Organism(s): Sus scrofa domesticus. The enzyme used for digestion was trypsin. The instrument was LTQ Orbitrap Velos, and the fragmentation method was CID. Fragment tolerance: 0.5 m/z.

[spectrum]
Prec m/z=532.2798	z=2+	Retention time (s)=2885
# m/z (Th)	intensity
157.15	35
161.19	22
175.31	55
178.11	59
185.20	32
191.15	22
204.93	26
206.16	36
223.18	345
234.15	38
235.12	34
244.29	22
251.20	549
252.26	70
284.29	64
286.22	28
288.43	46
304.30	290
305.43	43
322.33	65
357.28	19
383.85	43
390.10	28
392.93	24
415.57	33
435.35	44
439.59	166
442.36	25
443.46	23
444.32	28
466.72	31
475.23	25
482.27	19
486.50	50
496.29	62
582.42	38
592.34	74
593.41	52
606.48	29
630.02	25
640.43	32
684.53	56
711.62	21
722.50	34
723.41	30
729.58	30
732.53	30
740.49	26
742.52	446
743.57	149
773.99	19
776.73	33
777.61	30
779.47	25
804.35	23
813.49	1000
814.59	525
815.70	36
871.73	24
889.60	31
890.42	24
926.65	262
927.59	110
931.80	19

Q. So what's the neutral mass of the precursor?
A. 1062.545 Da, found by subtracting 1.00728 from the m/z and multiplying the difference by 2.

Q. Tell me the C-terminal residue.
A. Arginine (R)

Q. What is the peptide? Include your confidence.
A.
1. HLAC(cam)FFLR - 99%

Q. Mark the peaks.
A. y(1) (175.31); y(2) (288.43); y(3) (435.35); y(4) (582.42); y(5) (742.52); y(6) (813.49); y(7) (926.65); b(2) (251.20); b(3) (322.33); b(4) (482.27); b(7) (889.60); b(3)-H2O (304.30); a(2) (223.18); y(5) isotope (743.57); y(6) isotope (814.59); y(7) isotope (927.59)

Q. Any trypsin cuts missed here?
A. No site was missed.

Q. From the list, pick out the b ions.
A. b2, b3, b4 and b7.

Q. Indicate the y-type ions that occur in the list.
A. y1, y2, y3, y4, y5, y6 and y7.

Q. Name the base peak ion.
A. m/z 813.49, ion y(6), the last 6 residues (ACFFLR), charge 1+.